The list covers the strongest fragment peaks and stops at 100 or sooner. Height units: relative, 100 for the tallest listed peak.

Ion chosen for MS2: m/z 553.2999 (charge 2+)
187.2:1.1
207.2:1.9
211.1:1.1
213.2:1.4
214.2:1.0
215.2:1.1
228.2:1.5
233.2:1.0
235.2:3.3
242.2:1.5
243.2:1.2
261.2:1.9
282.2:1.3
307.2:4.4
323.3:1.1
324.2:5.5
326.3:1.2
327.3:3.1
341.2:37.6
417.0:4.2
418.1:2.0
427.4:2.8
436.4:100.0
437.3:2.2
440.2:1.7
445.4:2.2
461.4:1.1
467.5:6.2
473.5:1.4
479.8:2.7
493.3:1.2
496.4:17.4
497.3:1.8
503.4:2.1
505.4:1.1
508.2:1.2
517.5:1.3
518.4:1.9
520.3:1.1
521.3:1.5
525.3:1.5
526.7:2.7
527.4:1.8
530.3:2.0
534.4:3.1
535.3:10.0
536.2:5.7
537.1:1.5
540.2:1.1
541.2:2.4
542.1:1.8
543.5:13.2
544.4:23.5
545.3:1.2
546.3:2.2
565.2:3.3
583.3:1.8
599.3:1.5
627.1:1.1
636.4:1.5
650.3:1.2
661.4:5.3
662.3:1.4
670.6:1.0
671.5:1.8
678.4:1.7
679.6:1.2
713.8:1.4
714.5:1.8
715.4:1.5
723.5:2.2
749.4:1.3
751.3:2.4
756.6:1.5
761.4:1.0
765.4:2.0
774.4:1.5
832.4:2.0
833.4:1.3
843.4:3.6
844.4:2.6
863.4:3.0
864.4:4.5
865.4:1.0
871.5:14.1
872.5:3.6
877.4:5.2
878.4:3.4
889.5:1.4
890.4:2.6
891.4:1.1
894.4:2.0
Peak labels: y(5) (546.3), y(8) +PLD (871.5), y(8)(2+) (436.4), y(9)(2+) +S (479.8), b(2) +FS (235.2), b(8)-17 (843.4), parent-18(2+) (544.4), y(8) isotope (872.5)
Proposed sequence: FSPLDTAQVK
How sure: 90%
Modified residues: none
Elemental formula: C50H80N12O16
Calculated mass: 1104.5815 Da
Intensity explained: 39%
Bond coverage: 3 of 9
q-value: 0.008

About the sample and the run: Species sampled: Magallana gigas. Digest: trypsin. Fragmentation mode: CID. MS2 resolution: low (0.5 m/z tolerance).